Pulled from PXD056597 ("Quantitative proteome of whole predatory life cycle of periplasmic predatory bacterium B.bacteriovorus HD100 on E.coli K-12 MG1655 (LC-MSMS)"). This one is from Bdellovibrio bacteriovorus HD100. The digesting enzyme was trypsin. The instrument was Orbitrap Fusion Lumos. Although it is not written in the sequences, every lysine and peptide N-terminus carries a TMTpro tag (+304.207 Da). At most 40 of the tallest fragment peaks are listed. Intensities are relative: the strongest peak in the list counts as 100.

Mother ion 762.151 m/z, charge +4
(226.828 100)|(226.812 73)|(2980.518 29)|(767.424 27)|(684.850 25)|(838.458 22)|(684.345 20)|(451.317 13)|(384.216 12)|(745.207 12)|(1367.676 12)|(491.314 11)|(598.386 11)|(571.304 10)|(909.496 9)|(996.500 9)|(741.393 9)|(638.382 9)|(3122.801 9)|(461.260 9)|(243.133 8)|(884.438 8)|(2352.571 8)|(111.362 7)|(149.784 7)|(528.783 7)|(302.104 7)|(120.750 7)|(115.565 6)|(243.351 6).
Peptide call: SVFEAAQQIEASLPEGADHYFK
Confidence: 90%
Alternative assignments: none
Formula: C126[13C]14H211N29[15N]4O42 | Monoisotopic mass: 3044.5740 Da | Share of listed intensity explained: 37% | Protein: Adenylate cyclase, putative (cyaB, Q6MRJ8) | Protein positions: 325-346 | Measured neutral mass: 3044.575 Da
Assignments: y1 at 451.32 | b2 at 491.31 | y7^2 at 571.30 | y2 at 598.39 | b3 at 638.38 | y9^2 at 684.35 | y9^2 13C at 684.85 | b4 at 767.42 | b5 at 838.46 | y13^2 at 884.44 | b6 at 909.50 | y5-NH3 at 996.50 | y9 at 1367.68